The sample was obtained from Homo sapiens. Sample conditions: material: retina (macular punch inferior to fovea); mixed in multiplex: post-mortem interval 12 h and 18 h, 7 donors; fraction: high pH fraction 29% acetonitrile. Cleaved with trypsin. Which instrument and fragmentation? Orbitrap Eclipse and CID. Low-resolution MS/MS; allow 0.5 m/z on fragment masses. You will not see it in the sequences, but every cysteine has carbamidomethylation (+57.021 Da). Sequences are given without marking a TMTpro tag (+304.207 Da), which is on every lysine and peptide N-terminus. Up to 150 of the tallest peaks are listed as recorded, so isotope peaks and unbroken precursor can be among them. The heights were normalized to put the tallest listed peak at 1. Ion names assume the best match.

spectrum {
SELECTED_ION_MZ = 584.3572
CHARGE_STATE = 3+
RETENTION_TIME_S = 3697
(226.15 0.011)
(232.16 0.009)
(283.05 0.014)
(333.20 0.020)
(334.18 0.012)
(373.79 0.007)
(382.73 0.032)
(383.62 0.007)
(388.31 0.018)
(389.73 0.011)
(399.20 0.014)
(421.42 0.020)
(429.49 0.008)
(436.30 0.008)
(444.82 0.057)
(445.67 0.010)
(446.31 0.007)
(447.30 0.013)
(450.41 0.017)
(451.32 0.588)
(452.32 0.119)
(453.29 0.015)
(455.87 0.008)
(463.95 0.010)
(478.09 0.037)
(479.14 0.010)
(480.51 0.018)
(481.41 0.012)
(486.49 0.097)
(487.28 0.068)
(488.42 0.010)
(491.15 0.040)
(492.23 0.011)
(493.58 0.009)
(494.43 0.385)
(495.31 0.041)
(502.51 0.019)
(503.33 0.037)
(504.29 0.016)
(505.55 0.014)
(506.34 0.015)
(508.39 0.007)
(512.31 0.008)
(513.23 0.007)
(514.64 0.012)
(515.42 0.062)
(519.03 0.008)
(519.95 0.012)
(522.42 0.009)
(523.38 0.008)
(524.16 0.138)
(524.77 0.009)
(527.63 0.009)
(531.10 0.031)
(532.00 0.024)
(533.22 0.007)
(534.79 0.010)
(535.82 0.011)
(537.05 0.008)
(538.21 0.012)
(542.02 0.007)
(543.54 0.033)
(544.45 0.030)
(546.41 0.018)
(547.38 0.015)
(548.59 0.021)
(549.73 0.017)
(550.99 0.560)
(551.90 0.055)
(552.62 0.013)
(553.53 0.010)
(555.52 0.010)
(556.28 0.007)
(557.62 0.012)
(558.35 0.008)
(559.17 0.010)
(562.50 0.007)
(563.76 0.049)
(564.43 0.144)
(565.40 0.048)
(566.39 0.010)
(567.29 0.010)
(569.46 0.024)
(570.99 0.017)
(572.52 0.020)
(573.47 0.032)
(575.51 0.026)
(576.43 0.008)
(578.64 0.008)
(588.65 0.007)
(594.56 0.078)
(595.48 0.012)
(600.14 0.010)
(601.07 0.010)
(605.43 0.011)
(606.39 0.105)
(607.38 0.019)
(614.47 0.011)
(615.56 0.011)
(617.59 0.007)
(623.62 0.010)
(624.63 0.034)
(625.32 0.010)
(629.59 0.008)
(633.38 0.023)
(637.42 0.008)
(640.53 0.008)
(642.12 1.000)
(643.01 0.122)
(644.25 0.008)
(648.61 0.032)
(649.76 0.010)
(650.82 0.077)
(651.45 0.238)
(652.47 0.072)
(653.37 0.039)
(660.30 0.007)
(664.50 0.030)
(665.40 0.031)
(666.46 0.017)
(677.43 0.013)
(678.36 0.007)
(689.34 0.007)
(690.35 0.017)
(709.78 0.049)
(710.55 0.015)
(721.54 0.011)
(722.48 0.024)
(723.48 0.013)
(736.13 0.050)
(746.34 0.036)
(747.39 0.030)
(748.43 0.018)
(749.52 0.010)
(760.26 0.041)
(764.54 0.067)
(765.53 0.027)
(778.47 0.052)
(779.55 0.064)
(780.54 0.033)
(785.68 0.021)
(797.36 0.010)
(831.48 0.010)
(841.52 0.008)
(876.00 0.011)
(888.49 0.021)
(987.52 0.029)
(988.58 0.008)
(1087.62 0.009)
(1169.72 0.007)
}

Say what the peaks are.
451.32 = y1 | 564.43 = y2 | 651.45 = y3 | 764.54 = y4 | 382.73 = y4++ | 573.47 = y8++ | 606.39 = b3 | 888.49 = b6 | 444.82 = b6++ | 987.52 = b7 | 494.43 = b7++ | 550.99 = b8++ | 642.12 = b10-H2O++ | 452.32 = y1 isotope | 565.40 = y2 isotope | 607.38 = b3 isotope | 652.47 = y3 isotope | 765.53 = y4 isotope | 988.58 = b7 isotope

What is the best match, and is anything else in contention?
{"DSVPQGVISLK": "99%"}

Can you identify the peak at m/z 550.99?
The signal at m/z 550.99 is annotated b8++: the first 8 residues (DSVPQGVI), charge 2+.

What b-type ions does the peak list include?
b3, b6, b7 and b8.